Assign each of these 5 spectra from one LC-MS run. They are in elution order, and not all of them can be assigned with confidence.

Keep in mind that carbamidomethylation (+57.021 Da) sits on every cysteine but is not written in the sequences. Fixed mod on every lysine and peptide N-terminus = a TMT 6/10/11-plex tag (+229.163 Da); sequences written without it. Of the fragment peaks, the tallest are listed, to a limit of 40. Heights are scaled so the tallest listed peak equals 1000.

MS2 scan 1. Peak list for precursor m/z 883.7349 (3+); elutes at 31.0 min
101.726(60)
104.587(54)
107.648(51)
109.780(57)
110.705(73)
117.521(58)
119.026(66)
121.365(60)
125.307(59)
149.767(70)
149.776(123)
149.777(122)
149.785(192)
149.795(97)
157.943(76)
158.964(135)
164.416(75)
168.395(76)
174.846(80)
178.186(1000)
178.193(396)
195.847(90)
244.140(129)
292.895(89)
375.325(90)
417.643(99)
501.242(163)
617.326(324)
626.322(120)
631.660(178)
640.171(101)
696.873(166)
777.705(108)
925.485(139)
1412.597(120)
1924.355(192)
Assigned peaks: none
Putative peptide: no confident match

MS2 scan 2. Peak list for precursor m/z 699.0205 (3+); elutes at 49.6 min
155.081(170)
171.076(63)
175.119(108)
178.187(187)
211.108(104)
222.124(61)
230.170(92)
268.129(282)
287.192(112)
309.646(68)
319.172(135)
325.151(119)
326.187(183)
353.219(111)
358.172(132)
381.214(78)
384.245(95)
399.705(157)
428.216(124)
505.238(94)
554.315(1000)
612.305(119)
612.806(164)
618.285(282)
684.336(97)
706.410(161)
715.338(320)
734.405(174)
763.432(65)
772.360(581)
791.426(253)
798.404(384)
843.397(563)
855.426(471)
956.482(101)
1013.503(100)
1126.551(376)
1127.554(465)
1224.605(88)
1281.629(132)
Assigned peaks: none
Putative peptide: not identified

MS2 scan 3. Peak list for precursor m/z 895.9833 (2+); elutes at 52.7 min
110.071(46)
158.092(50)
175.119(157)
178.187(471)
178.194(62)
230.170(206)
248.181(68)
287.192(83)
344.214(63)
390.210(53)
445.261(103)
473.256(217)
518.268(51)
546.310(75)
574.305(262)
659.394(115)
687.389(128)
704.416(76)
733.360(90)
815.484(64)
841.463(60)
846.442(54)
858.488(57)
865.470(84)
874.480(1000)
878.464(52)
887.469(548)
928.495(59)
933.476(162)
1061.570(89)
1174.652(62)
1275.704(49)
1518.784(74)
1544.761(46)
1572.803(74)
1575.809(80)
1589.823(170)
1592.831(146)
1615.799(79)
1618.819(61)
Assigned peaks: none
Putative peptide: unassigned

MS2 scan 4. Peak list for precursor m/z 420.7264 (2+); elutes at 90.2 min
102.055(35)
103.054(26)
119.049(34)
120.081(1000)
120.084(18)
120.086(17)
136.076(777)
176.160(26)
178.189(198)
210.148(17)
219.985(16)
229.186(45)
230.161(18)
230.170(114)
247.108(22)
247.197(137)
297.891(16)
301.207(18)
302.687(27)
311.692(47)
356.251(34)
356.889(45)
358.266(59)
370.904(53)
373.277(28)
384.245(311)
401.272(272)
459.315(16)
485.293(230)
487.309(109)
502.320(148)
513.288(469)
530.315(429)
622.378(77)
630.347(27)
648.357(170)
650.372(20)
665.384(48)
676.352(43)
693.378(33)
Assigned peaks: none
Putative peptide: no confident match

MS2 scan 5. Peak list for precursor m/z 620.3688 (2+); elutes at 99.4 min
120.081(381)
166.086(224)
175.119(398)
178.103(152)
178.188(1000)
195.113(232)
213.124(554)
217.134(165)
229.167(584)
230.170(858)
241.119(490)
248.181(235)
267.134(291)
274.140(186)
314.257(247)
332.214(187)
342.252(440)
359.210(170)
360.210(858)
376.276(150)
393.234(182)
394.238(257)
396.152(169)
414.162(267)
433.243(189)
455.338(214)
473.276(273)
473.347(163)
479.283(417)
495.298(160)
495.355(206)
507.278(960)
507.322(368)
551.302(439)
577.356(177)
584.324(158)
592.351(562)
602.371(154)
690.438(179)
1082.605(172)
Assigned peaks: 120.081 is imm(F); 175.119 is y1; 230.170 is tag ion; 577.356 is b3; 690.438 is b4
Putative peptide: SIFLFLDR, about even

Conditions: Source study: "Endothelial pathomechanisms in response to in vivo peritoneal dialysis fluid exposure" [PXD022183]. Source organism: Homo sapiens. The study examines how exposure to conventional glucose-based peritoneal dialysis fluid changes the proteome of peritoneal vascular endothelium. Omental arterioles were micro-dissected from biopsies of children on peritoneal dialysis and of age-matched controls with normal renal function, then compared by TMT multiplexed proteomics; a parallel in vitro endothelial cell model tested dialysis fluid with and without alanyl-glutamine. Protease: trypsin. Mass spectrometer Q Exactive, fragmentation HCD.